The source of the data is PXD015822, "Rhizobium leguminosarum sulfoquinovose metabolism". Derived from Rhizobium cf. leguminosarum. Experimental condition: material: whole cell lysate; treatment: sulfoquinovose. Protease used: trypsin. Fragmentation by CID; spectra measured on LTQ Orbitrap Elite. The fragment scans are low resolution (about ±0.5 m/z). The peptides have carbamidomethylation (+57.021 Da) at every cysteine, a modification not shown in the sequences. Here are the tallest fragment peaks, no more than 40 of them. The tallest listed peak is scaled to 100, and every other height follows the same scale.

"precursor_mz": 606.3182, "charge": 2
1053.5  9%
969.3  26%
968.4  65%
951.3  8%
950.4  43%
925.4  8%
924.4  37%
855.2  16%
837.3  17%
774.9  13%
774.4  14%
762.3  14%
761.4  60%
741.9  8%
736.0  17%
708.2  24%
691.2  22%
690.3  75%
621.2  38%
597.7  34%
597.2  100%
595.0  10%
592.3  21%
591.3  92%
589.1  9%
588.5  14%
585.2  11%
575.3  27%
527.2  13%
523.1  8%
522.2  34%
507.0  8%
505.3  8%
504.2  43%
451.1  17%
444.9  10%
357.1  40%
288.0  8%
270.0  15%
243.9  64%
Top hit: GTEYAVSFLPK - confident, 99%
PTMs: none; Formula: C57H86N12O17; Calculated mass: 1210.6234 Da; Precursor mass error: -1.3 ppm; Intensity explained: 83%; Bonds covered: 8 of 10; Order not shown by the fragments: G1-T2, P10-K11
Peak identities: 243.9 y2, 270.0 b3-H2O, 288.0 b3, 357.1 y3, 451.1 b4, 504.2 y4, 505.3 y4 isotope, 522.2 b5, 523.1 b5 isotope, 527.2 y9++, 591.3 y5, 592.3 y5 isotope, 597.2 precursor-H2O++, 621.2 b6, 690.3 y6, 691.2 y6 isotope, 708.2 b7, 761.4 y7, 762.3 y7 isotope, 837.3 b8-H2O, 855.2 b8, 924.4 y8, 925.4 y8 isotope, 950.4 b9-H2O, 968.4 b9, 969.3 b9 isotope, 1053.5 y9